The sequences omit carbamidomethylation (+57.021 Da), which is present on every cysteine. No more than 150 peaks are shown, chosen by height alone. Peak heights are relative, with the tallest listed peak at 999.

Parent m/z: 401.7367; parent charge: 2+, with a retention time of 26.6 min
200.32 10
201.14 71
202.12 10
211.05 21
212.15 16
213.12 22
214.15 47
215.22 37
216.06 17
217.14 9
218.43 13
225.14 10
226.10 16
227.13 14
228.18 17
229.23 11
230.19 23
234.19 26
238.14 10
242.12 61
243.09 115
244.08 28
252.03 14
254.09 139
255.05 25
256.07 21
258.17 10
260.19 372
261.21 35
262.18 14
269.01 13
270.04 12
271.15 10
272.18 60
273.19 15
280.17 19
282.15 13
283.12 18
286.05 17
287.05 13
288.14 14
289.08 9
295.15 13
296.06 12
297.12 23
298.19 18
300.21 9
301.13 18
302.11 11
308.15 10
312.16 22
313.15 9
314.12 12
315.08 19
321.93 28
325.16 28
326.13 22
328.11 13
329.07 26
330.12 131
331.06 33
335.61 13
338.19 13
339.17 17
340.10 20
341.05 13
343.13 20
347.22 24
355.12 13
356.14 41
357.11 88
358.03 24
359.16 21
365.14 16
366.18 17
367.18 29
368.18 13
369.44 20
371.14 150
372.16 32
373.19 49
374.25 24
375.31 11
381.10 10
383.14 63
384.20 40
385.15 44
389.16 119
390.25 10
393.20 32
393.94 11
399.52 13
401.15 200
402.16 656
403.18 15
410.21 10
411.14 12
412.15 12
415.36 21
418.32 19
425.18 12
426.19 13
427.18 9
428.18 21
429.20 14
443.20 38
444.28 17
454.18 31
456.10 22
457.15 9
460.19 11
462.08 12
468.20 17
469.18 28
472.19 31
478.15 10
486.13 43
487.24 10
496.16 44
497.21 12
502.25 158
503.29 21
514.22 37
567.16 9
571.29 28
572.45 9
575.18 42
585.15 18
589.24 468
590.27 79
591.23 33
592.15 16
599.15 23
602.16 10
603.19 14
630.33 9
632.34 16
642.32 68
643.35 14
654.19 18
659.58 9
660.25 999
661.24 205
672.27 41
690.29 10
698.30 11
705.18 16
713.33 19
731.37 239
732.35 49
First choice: AAASLELK
Reliability: 99%
Chemical formula: C35H63N9O12
Bonds covered: 6 of 7
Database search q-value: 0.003
From protein: Carbamoyl phosphate synthase arginine-specific large chain (carB, P18185)
Species: Bacillus subtilis
Annotation: y2 (260.19) | y3 (389.16) | y4 (502.25) | y5 (589.24) | y6 (660.25) | y7 (731.37) | b3 (214.15) | y2-H2O (242.12) | y2-NH3 (243.09) | y3-H2O (371.14) | y5-H2O (571.29) | y6-H2O (642.32) | y7-H2O++ (357.11) | y3 13C (390.25) | y4 13C (503.29) | y5-H2O 13C (572.45) | y5 13C (590.27) | y6-H2O 13C (643.35) | y6 13C (661.24) | y7 13C (732.35)

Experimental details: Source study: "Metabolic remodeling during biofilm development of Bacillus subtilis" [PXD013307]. Derived from Bacillus subtilis subsp. subtilis NCIB 3610 = ATCC 6051 = DSM 10. Sample conditions: strain: NCIB 3610; material: pellicle biofilm cells; time: 28 h. Protease for the digest: trypsin. MS/MS fragmentation: HCD. Fragment masses are of low resolution, good to about 0.5 m/z.